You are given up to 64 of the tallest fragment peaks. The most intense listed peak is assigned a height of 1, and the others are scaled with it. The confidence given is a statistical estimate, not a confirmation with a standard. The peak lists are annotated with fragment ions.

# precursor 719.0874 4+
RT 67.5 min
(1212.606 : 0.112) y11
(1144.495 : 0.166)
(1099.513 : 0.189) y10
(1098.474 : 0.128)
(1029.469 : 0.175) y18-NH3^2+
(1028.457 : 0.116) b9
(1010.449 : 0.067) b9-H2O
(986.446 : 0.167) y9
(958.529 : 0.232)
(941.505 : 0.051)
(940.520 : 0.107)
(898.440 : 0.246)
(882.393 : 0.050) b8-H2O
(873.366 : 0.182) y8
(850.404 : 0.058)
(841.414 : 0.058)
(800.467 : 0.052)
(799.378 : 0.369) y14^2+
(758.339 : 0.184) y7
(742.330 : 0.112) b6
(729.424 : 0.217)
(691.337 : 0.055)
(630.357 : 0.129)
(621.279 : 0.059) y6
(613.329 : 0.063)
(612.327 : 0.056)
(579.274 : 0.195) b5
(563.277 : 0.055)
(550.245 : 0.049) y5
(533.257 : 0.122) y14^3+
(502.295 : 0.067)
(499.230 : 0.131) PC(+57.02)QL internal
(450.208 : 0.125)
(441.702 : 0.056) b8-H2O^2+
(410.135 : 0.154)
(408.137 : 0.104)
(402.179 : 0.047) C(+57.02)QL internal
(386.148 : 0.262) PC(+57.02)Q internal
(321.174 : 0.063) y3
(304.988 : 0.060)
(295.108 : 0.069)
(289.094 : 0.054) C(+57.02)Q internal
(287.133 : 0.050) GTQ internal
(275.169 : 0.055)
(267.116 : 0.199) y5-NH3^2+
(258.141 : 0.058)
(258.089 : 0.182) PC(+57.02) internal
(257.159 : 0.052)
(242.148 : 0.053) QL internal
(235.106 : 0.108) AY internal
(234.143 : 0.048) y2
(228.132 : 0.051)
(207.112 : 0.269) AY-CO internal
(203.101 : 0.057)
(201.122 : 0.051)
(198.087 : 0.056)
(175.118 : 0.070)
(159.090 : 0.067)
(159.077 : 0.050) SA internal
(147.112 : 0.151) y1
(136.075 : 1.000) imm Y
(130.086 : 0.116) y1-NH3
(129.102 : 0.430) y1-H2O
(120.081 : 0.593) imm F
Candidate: KYESAYGTQFTPC(+57.02)QLLLDHANN(+0.98)SSK
ID confidence: weak, 60%
Other candidates: KYESAYGTQFTPC(+57.02)QLLLDHAN(+0.98)NSSK (weak, 40%)
From protein: Trifunctional enzyme subunit alpha, mitochondrial (Hadha, Q8BMS1); Position in protein: 735-759; Neutral mass: 2872.320 Da

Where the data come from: Source organism: Mus musculus. Proteolysis was carried out with trypsin. The instrument was Q Exactive HF, and the fragmentation method was HCD.